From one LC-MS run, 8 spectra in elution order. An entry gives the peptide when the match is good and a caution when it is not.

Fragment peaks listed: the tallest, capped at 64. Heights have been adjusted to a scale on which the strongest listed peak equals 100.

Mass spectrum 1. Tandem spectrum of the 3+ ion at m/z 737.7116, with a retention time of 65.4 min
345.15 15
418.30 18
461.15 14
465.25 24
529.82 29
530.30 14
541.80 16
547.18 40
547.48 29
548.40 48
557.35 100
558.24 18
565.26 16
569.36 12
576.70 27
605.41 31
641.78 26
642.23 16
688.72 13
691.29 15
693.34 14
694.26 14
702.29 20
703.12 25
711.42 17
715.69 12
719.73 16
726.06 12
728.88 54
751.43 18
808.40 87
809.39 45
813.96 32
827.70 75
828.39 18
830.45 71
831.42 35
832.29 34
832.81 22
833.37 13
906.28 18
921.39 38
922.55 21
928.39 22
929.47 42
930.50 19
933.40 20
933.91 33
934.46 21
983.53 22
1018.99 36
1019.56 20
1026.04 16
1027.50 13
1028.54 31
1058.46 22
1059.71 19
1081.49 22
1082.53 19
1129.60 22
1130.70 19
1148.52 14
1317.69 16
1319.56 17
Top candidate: [+304.2071]-IEPGEVEAC[+57.0215]LGGHPDVAR with an M+1 precursor
Assignment confidence: 0.99
Calculated mass: 2209.1122 Da
Ion assignments: 345.15 -> y3 +VAR, 557.35 -> y5 +PD, 694.26 -> y6 +H, 751.43 -> y7 +G, 808.40 -> y8 +G, 921.39 -> y9 +L, 1081.49 -> y10 +C[+57.0215], 576.70 -> y11^2 +A, 641.78 -> y12^2 +E, 691.29 -> y13^2 +V, 832.81 -> y16^2 +PGE, 418.30 -> b1 +[+304.2071]-I, 547.18 -> b2 +E, 830.45 -> b5 +PGE, 929.47 -> b6 +V, 1058.46 -> b7 +E, 1129.60 -> b8 +A, 702.29 -> b10^2 +C[+57.0215]L, 827.70 -> b13^2 +GGH, 933.91 -> b15^2 +PD, 1018.99 -> b17^2 +VA, 461.15 -> y9^2 or y13^3, 558.24 -> y5 isotope, 809.39 -> y8 isotope, 831.42 -> b5 isotope, 922.55 -> y9 isotope, 930.50 -> b6 isotope, 1130.70 -> b8 isotope

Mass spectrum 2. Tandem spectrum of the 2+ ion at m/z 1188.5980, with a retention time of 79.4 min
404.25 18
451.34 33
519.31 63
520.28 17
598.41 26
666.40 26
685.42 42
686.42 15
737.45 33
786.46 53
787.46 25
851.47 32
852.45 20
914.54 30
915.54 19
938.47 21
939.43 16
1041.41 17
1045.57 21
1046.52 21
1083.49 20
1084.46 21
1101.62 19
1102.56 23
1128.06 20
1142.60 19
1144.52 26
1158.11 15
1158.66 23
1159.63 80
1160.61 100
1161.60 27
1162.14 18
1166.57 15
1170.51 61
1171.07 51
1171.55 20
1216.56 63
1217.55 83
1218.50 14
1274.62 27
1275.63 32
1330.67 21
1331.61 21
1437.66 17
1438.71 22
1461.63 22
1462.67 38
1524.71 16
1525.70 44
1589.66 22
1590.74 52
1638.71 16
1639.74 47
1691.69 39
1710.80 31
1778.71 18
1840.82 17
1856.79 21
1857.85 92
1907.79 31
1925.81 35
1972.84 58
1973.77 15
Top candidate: [+304.2071]-VDFANSYDNMQTSFK[+304.2071] with an M+1 precursor
Assignment confidence: 0.40
Competing matches: [+304.2071]-VDFAN[+0.9840]SYDNMQTSFK[+304.2071] (0.30); [+304.2071]-VDFANSYDN[+0.9840]MQTSFK[+304.2071] (0.20); [+304.2071]-VDFANSYDNMQ[+0.9840]TSFK[+304.2071] (0.10)
Ion assignments, assuming the first: 451.34 -> y1 +K[+304.2071], 598.41 -> y2 +F, 685.42 -> y3 +S, 786.46 -> y4 +T, 914.54 -> y5 +Q, 1045.57 -> y6 +M, 1159.63 -> y7 +N, 1274.62 -> y8 +D, 1437.66 -> y9 +Y, 1524.71 -> y10 +S, 1638.71 -> y11 +N, 1856.79 -> y13 +FA, 404.25 -> b1 +[+304.2071]-V, 519.31 -> b2 +D, 666.40 -> b3 +F, 737.45 -> b4 +A, 851.47 -> b5 +N, 938.47 -> b6 +S, 1101.62 -> b7 +Y, 1216.56 -> b8 +D, 1330.67 -> b9 +N, 1461.63 -> b10 +M, 1589.66 -> b11 +Q, 1142.60 -> y7-17, 1083.49 -> b7-18, 1084.46 -> b7-17, 520.28 -> b2 isotope, 686.42 -> y3 isotope, 787.46 -> y4 isotope, 852.45 -> b5 isotope, 915.54 -> y5 isotope, 1331.61 -> b9 isotope

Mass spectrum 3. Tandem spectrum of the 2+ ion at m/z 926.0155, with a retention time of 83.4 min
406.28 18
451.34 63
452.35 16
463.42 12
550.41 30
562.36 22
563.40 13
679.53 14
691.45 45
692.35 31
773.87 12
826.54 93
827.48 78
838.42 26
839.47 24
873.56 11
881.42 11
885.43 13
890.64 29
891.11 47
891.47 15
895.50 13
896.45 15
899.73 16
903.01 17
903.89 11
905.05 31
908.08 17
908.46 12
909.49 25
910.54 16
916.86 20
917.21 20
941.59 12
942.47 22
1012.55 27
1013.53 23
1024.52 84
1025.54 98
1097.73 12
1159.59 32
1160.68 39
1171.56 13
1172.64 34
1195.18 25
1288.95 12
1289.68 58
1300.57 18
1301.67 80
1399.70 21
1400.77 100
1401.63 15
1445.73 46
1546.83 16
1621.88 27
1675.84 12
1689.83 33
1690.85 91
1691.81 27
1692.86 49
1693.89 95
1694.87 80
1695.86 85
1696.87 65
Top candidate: [+304.2071]-TGVEFADFEVK[+304.2071] with an M+1 precursor
Assignment confidence: 0.99
Calculated mass: 1849.0119 Da
Ion assignments: 451.34 -> y1 +K[+304.2071], 550.41 -> y2 +V, 679.53 -> y3 +E, 826.54 -> y4 +F, 941.59 -> y5 +D, 1012.55 -> y6 +A, 1159.59 -> y7 +F, 406.28 -> b1 +[+304.2071]-T, 463.42 -> b2 +G, 562.36 -> b3 +V, 691.45 -> b4 +E, 838.42 -> b5 +F, 909.49 -> b6 +A, 1024.52 -> b7 +D, 1171.56 -> b8 +F, 1300.57 -> b9 +E, 1399.70 -> b10 +V, 916.86 -> prec-18^2, 452.35 -> y1 isotope, 910.54 -> b6 isotope

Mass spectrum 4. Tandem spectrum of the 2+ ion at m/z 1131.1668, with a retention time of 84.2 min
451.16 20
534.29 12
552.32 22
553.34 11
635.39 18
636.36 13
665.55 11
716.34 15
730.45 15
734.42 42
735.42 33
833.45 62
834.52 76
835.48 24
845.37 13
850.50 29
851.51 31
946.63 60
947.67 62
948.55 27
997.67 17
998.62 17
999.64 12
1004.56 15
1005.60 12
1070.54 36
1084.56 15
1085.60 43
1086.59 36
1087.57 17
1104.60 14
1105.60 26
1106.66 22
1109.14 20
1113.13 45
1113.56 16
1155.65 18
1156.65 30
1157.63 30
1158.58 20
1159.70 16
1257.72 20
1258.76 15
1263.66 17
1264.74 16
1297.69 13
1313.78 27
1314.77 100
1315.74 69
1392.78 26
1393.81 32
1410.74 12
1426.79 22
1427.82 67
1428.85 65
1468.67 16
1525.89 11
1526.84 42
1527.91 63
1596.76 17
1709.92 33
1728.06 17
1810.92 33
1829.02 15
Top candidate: [+304.2071]-GATTVVLGTASFGQ[+0.9840]LTK[+304.2071] with an M+1 precursor
Assignment confidence: 0.45
Competing matches: [+304.2071]-GATTVVLGTASFGQLTK[+304.2071] with an M+2 precursor (0.40)
Ion assignments, assuming the first: 552.32 -> y2 +TK[+304.2071], 665.55 -> y3 +L, 851.51 -> y5 +GQ[+0.9840], 998.62 -> y6 +F, 1085.60 -> y7 +S, 1156.65 -> y8 +A, 1257.72 -> y9 +T, 1314.77 -> y10 +G, 1427.82 -> y11 +L, 1526.84 -> y12 +V, 534.29 -> b3 +[+304.2071]-GAT, 635.39 -> b4 +T, 734.42 -> b5 +V, 833.45 -> b6 +V, 946.63 -> b7 +L, 1104.60 -> b9 +GT, 834.52 -> y5-17, 1297.69 -> y10-17, 1410.74 -> y11-17, 1709.92 -> y14-17, 716.34 -> b5-18, 1157.63 -> b10-18, 835.48 -> y5-17 isotope, 999.64 -> y6 isotope, 1086.59 -> y7 isotope, 1158.58 -> b10-18 isotope, 1258.76 -> y9 isotope, 1315.74 -> y10 isotope, 1428.85 -> y11 isotope

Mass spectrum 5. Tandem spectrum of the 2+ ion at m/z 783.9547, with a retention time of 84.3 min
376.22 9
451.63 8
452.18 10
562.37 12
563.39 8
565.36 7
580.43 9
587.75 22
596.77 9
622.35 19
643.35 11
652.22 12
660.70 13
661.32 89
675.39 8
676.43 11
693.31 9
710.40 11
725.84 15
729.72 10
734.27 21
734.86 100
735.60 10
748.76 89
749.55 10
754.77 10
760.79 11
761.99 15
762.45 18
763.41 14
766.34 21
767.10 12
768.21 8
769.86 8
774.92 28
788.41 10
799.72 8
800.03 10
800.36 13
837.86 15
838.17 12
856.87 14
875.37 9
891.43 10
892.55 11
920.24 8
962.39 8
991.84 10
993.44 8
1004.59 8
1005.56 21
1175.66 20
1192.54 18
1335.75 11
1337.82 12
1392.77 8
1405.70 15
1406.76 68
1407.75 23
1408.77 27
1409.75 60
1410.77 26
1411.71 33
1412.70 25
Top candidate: [+304.2071]-SGIISASMLGLGR with an M+1 precursor
Assignment confidence: 0.40
Ion assignments: 891.43 -> y9, 1004.59 -> y10 +I, 562.37 -> b3 +[+304.2071]-SGI, 675.39 -> b4 +I, 762.45 -> b5 +S, 920.24 -> b7 +AS

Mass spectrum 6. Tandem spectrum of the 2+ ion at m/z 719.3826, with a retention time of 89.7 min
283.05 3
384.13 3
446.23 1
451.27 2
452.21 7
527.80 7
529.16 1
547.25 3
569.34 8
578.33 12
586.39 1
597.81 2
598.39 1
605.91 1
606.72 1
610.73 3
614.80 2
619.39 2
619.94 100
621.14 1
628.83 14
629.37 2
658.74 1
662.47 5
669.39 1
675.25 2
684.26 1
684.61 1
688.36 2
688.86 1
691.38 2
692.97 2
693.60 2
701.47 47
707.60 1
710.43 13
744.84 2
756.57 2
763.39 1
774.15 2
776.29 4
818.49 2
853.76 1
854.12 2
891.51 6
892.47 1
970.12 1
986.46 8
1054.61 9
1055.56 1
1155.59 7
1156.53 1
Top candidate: [+304.2071]-FPLTGAYTTY
Assignment confidence: 0.99
Calculated mass: 1436.7512 Da; Precursor mass error: -0.4 ppm
Ion assignments: 283.05 -> y2 +TY, 384.13 -> y3 +T, 547.25 -> y4 +Y, 776.29 -> y7 +TGA, 986.46 -> y9 +PL, 452.21 -> b1 +[+304.2071]-F, 662.47 -> b3 +PL, 891.51 -> b6 +TGA, 1054.61 -> b7 +Y, 1155.59 -> b8 +T, 710.43 -> prec-18^2, 892.47 -> b6 isotope, 1055.56 -> b7 isotope, 1156.53 -> b8 isotope

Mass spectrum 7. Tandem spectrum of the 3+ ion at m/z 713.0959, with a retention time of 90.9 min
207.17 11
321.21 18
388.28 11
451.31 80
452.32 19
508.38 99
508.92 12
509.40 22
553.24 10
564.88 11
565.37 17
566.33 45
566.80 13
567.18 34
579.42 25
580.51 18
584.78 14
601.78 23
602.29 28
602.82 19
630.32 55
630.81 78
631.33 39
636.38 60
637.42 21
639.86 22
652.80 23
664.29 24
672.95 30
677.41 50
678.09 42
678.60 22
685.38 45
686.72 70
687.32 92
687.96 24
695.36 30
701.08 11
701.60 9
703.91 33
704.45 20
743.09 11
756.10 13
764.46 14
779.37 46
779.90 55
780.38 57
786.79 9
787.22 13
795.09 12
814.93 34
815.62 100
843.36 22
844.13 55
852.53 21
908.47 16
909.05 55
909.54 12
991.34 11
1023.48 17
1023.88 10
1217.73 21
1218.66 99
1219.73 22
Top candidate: [+304.2071]-TAPTVIMLAGLQGAGK[+304.2071] with an M+1 precursor
Assignment confidence: 0.90
Calculated mass: 2135.2633 Da
Ion assignments: 451.31 -> y1 +K[+304.2071], 508.38 -> y2 +G, 579.42 -> y3 +A, 636.38 -> y4 +G, 764.46 -> y5 +Q, 566.33 -> b8^2, 602.29 -> b9^2 +A, 630.81 -> b10^2 +G, 687.32 -> b11^2 +L, 779.90 -> b13^2 +QG, 814.93 -> b14^2 +A, 843.36 -> b15^2 +G, 678.09 -> b11-18^2, 452.32 -> y1 isotope, 637.42 -> y4 isotope

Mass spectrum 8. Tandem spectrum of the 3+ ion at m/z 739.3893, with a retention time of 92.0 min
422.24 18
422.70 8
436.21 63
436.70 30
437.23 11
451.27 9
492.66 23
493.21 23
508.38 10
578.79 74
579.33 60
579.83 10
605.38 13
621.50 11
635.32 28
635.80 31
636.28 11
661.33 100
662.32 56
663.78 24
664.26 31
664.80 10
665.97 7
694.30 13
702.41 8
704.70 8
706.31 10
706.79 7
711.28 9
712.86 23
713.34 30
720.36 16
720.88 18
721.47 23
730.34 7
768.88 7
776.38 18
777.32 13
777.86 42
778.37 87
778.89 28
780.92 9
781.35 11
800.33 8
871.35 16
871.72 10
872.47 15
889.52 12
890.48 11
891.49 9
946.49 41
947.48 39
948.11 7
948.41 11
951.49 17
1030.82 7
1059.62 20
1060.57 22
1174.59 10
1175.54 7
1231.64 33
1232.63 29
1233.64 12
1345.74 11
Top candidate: [+304.2071]-WNEHLGDLGLDPELFR with an M+1 precursor
Assignment confidence: 0.99
Calculated mass: 2214.1394 Da
Ion assignments: 661.33 -> y5, 776.38 -> y6 +D, 889.52 -> y7 +L, 946.49 -> y8 +G, 1059.62 -> y9 +L, 1174.59 -> y10 +D, 1231.64 -> y11 +G, 605.38 -> b2 +[+304.2071]-WN, 871.35 -> b4 +EH, 436.21 -> b4^2, 492.66 -> b5^2 +L, 578.79 -> b7^2 +GD, 635.80 -> b8^2 +L, 664.26 -> b9^2 +G, 720.88 -> b10^2 +L, 778.37 -> b11^2 +D, 768.88 -> b11-18^2, 706.31 -> a3, 662.32 -> y5 isotope, 1175.54 -> y10 isotope, 1232.63 -> y11 isotope

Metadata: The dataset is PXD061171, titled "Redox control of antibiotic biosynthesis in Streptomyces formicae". Sample origin: Streptomyces formicae. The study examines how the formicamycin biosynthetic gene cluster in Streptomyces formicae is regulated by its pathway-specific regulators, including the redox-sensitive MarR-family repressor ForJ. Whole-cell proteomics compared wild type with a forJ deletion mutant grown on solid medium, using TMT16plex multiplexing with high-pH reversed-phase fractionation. The sample: material: whole-cell biomass; medium: SFM agar; time: 5 days growth. Proteins were proteolysed with trypsin. The spectra come from Orbitrap Eclipse, and fragmentation was by CID. Fragments were measured at unit resolution, so match them within 0.5 m/z.